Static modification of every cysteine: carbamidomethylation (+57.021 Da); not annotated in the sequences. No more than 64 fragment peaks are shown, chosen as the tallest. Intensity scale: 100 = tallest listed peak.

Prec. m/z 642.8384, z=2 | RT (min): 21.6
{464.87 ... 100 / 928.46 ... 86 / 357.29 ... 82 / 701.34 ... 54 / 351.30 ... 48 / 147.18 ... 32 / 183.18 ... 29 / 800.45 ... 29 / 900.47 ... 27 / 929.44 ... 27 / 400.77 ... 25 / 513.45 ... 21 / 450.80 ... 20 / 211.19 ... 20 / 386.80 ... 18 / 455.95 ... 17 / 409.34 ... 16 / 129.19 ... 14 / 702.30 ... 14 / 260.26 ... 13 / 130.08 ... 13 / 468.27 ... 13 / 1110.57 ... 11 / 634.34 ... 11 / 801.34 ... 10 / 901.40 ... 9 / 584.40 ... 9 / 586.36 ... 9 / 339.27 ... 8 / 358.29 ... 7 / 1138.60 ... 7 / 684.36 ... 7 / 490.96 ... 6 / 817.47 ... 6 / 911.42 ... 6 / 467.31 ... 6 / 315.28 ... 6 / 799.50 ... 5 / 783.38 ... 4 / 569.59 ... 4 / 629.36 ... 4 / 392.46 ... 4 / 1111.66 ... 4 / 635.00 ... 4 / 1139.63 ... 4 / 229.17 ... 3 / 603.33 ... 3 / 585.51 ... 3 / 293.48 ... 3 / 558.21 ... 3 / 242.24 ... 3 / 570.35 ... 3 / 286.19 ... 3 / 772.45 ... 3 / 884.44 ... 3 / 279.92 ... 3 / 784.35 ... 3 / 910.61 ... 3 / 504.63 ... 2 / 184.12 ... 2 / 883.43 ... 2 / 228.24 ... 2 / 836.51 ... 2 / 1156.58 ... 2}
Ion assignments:
147.18 y(1) +K
260.26 y(2) +L
357.29 y(3) +P
584.40 y(5) +VQ
836.51 y(7) +HD
286.19 b(2) +RE
586.36 b(4) +YH
701.34 b(5) +D
351.30 b(5)²⁺
800.45 b(6) +V
400.77 b(6)²⁺
928.46 b(7) +Q
464.87 b(7)²⁺
513.45 b(8)²⁺ +P
1138.60 b(9) +L
242.24 y(2)-H2O
339.27 y(3)-H2O
467.31 y(4)-H2O
468.27 y(4)-NH3
684.36 b(5)-NH3
783.38 b(6)-NH3
910.61 b(7)-H2O
911.42 b(7)-NH3
772.45 a(6)
900.47 a(7)
129.19 a(1) or y(1)-H2O
1110.57 y(9)-H2O or a(9)
358.29 y(3) M+1
585.51 y(5) M+1
702.30 b(5) M+1
784.35 b(6)-NH3 M+1
801.34 b(6) M+1
929.44 b(7) M+1
1139.63 b(9) M+1
Suggested sequence: REYHDVQPLK, probability 0.99
Mods: none
Elemental formula: C57H89N17O17
Calculated mass: 1283.6622 Da
Share of listed intensity explained: 75%
From protein: Adenosylhomocysteinase (ahcY, A4ZHR8)
Position in protein: 44-53
Protein's organism: Mycolicibacterium smegmatis

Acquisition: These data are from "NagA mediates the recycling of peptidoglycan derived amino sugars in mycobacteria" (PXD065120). The sample originates from Mycolicibacterium smegmatis. Conditions of this sample: material: whole cells; medium: Middlebrook 7H9; time: mid-exponential phase (OD600 0.8); genotype: nagA deletion mutant. Proteins were proteolysed with trypsin. Run on Orbitrap Fusion. Fragment m/z values are accurate only to about 0.5.